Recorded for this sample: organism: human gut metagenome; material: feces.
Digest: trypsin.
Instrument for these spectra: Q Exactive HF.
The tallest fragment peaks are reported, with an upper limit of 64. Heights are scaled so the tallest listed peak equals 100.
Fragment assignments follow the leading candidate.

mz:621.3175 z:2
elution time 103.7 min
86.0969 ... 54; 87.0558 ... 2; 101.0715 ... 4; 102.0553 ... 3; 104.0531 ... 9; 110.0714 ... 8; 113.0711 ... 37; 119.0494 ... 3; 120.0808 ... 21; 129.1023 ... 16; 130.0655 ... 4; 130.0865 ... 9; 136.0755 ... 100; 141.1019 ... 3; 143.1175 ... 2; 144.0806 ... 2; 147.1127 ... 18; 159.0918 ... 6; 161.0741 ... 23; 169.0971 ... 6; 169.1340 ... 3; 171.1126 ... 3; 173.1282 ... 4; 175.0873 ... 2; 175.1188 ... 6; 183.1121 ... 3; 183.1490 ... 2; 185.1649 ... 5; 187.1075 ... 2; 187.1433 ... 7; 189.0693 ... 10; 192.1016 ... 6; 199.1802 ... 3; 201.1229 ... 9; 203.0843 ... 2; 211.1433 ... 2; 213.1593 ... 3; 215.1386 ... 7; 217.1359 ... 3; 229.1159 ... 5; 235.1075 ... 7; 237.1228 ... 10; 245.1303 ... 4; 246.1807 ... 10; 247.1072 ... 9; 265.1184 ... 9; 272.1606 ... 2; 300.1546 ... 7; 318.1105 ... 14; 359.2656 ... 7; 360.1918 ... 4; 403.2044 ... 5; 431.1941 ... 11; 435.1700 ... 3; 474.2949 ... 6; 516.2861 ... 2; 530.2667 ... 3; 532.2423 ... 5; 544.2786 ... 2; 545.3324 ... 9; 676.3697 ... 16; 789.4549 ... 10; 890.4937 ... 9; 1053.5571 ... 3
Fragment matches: 86.0969 immonium L/I, 104.0531 immonium M, 129.1023 y1-H2O, 130.0865 y1-NH3, 136.0755 immonium Y, 147.1127 y1, 161.0741 a2, 185.1649 int IV-CO, 187.1433 int TL-CO, 189.0693 b2, 203.0843 int MA, 213.1593 int IV, 215.1386 int TL, 217.1359 int LM-CO, 237.1228 int YT-CO, 245.1303 int LM, 246.1807 y2, 247.1072 int YT-H2O, 265.1184 int YT, 300.1546 int ADI, 318.1105 int MAD, 359.2656 y3, 431.1941 int LMAD, 435.1700 b4-H2O, 474.2949 y4, 545.3324 y5, 676.3697 y6, 789.4549 y7, 890.4937 y8, 1053.5571 y9
Matches:
- GMYTLMADIVK 0.99
Modifications: none | Elemental formula: C55H92N12O16S2 | Calculated mass: 1240.6196 Da | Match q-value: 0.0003 | Measured neutral mass: 1240.620 Da | Order not fixed by the main ion series: G1-M2